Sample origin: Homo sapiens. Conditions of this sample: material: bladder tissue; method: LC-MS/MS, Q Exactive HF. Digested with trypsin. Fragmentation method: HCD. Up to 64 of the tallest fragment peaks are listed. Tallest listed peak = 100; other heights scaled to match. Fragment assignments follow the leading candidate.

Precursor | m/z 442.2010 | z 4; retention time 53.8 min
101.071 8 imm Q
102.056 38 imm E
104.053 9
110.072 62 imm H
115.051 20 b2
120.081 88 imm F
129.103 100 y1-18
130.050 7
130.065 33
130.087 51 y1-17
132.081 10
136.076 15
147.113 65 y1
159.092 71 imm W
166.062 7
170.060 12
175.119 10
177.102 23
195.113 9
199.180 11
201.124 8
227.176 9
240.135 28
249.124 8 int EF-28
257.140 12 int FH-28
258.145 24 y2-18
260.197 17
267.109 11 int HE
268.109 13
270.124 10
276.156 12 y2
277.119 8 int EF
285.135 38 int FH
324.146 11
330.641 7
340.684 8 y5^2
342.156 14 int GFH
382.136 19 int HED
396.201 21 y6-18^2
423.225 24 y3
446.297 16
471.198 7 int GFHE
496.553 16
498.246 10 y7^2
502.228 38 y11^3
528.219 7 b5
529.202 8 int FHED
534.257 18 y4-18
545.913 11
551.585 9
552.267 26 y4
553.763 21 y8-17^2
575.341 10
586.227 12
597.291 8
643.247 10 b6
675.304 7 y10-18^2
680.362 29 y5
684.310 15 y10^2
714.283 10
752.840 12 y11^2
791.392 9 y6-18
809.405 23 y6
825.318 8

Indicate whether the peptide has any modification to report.
No modification to report.

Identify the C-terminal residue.
Lysine, K.

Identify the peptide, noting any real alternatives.
GGFHEDQWEKEFEK (99%)